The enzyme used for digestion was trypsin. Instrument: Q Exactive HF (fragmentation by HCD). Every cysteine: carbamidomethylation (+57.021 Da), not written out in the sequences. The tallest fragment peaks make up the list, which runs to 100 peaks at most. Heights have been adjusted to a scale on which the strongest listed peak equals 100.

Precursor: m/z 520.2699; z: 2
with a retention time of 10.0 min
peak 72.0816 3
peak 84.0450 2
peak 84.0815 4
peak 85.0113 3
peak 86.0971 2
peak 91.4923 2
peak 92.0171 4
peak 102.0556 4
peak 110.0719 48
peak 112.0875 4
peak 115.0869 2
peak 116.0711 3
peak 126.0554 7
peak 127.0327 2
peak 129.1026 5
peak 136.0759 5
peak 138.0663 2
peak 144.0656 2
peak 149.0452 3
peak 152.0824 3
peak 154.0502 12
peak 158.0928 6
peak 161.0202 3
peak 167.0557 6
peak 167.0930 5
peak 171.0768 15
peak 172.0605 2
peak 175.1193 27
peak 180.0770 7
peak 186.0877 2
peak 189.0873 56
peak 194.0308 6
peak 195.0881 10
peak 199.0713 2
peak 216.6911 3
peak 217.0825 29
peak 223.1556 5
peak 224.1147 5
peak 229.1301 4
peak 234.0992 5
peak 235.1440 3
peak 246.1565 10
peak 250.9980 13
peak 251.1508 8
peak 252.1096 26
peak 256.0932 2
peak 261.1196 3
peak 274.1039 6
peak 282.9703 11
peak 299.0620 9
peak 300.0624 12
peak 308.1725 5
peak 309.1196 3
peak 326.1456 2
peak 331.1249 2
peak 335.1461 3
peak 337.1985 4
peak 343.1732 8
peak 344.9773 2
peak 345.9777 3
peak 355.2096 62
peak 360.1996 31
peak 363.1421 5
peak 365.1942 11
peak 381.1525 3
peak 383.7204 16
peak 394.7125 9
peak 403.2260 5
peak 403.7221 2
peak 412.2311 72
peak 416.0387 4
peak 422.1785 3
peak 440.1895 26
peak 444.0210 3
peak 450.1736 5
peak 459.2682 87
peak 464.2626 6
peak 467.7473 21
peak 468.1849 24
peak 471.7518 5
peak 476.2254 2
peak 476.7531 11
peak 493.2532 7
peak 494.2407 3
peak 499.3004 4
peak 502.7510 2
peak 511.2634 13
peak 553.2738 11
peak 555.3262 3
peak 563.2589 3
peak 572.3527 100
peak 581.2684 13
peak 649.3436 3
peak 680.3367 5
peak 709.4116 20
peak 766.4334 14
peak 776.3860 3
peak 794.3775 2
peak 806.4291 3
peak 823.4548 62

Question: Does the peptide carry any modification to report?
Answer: No.

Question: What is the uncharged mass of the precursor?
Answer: Mass (neutral) 1038.525 Da, computed as (m/z − 1.00728) × 2.

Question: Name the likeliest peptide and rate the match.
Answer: SEGGHLVNAR
Confidence: firm, 99%

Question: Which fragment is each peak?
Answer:
175.1193  y(1)
246.1565  y(2)
360.1996  y(3)
459.2682  y(4)
572.3527  y(5)
709.4116  y(6)
355.2096  y(6)^2
766.4334  y(7)
383.7204  y(7)^2
823.4548  y(8)
412.2311  y(8)^2
476.7531  y(9)^2
217.0825  b(2)
274.1039  b(3)
331.1249  b(4)
468.1849  b(5)
581.2684  b(6)
680.3367  b(7)
794.3775  b(8)
158.0928  y(1)-17
229.1301  y(2)-17
343.1732  y(3)-17
555.3262  y(5)-17
806.4291  y(8)-17
403.7221  y(8)-17^2
467.7473  y(9)-18^2
199.0713  b(2)-18
256.0932  b(3)-18
450.1736  b(5)-18
563.2589  b(6)-18
189.0873  a(2)
440.1895  a(5)
553.2738  a(6)
511.2634  p-18^2
167.0930  internal GH-28
186.0877  internal NA
195.0881  internal GH
223.1556  internal HL-28
251.1508  internal HL
252.1096  internal GGH
308.1725  internal GHL
365.1942  internal GGHL
381.1525  internal EGGH
464.2626  internal HLVN
72.0816  imm. V
84.0450  imm. E-18
86.0971  imm. L/I
102.0556  imm. E
110.0719  imm. H
112.0875  imm. R-17

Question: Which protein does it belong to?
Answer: Succinate dehydrogenase/fumarate reductase, flavoprotein subunit or L-aspartate oxidase (sdhA or nadB, A0A0S4KN65), residues 334 to 343.

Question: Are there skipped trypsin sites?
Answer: Zero.